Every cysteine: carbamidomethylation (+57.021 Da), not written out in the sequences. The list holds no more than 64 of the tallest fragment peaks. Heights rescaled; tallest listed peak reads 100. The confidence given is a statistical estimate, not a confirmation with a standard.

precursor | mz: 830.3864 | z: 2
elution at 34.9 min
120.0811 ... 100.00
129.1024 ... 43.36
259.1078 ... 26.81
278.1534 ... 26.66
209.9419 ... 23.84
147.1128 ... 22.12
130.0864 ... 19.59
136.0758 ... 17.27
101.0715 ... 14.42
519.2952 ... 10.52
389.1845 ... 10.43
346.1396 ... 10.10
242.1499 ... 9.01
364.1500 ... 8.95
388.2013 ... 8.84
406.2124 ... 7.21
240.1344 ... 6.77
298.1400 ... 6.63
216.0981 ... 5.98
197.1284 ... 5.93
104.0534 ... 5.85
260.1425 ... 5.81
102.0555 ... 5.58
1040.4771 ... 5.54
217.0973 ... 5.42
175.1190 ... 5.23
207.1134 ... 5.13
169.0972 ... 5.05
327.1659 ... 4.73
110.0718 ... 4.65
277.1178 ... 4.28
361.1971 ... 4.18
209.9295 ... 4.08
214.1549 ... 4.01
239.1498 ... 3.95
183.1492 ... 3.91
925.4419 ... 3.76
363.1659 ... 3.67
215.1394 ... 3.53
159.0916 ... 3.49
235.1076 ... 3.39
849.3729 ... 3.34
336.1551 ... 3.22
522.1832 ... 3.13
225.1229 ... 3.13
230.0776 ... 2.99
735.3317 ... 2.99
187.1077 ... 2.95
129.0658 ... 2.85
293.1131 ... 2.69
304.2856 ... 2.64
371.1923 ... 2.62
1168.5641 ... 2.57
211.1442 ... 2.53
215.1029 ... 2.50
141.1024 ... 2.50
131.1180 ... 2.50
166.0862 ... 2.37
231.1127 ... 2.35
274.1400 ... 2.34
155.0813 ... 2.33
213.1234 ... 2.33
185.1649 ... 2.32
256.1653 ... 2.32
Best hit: [Acetyl]-SFSQKDNYELQMK 0.99
Modified residues: acetylation on the N-terminus
Elemental formula: C72H110N18O25S
Monoisotopic mass: 1658.7610 Da
Precursor error: -1.7 ppm
Share of listed intensity explained: 77%
Bond coverage: 10 of 12
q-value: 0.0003
From protein: Uncharacterized protein (BOX15_Mlig017698g1, A0A267GMD2)
Observed mass: 1658.758 Da
Order not shown by the fragments: S1-F2, Y8-E9
Peaks accounted for:
120.0811 ... 100.00 [Imm-F]
129.1024 ... 43.36 [y1-H2O]
259.1078 ... 26.81 [b2-H2O]
278.1534 ... 26.66 [y2]
209.9419 ... 23.84 [?]
147.1128 ... 22.12 [y1]
130.0864 ... 19.59 [y1-NH3]
136.0758 ... 17.27 [Imm-Y]
101.0715 ... 14.42 [Imm-Q]
519.2952 ... 10.52 [y4]
389.1845 ... 10.43 [y3-NH3]
346.1396 ... 10.10 [b3-H2O]
242.1499 ... 9.01 [int LQ]
364.1500 ... 8.95 [b3]
388.2013 ... 8.84 [y3-H2O]
406.2124 ... 7.21 [y3]
240.1344 ... 6.77 [?]
298.1400 ... 6.63 [?]
216.0981 ... 5.98 [int SQ]
197.1284 ... 5.93 [?]
104.0534 ... 5.85 [Imm-M]
260.1425 ... 5.81 [y2-H2O]
102.0555 ... 5.58 [a1]
1040.4771 ... 5.54 [y8]
217.0973 ... 5.42 [int FS-H2O]
175.1190 ... 5.23 [?]
207.1134 ... 5.13 [int FS-CO]
169.0972 ... 5.05 [?]
327.1659 ... 4.73 [?]
110.0718 ... 4.65 [?]
277.1178 ... 4.28 [b2]
361.1971 ... 4.18 [?]
209.9295 ... 4.08 [?]
214.1549 ... 4.01 [int LQ-CO]
239.1498 ... 3.95 [?]
183.1492 ... 3.91 [?]
925.4419 ... 3.76 [y7]
363.1659 ... 3.67 [int FSQ]
215.1394 ... 3.53 [?]
159.0916 ... 3.49 [?]
235.1076 ... 3.39 [int FS]
849.3729 ... 3.34 [b7]
336.1551 ... 3.22 [a3]
522.1832 ... 3.13 [int DNYE]
225.1229 ... 3.13 [?]
230.0776 ... 2.99 [int DN]
735.3317 ... 2.99 [b6]
187.1077 ... 2.95 [?]
129.0658 ... 2.85 [?]
293.1131 ... 2.69 [int YE]
304.2856 ... 2.64 [?]
371.1923 ... 2.62 [int ELQ]
1168.5641 ... 2.57 [y9]
211.1442 ... 2.53 [?]
215.1029 ... 2.50 [?]
141.1024 ... 2.50 [?]
131.1180 ... 2.50 [?]
166.0862 ... 2.37 [?]
231.1127 ... 2.35 [?]
274.1400 ... 2.34 [?]
155.0813 ... 2.33 [?]
213.1234 ... 2.33 [?]
185.1649 ... 2.32 [?]
256.1653 ... 2.32 [?]

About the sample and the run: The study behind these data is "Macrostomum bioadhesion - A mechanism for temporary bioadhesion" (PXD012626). The sample was sourced from Macrostomum lignano. Sample conditions: strain: DV1. The peptides come from proteins digested with trypsin. The instrument in this experiment was Q Exactive; ions were fragmented by HCD.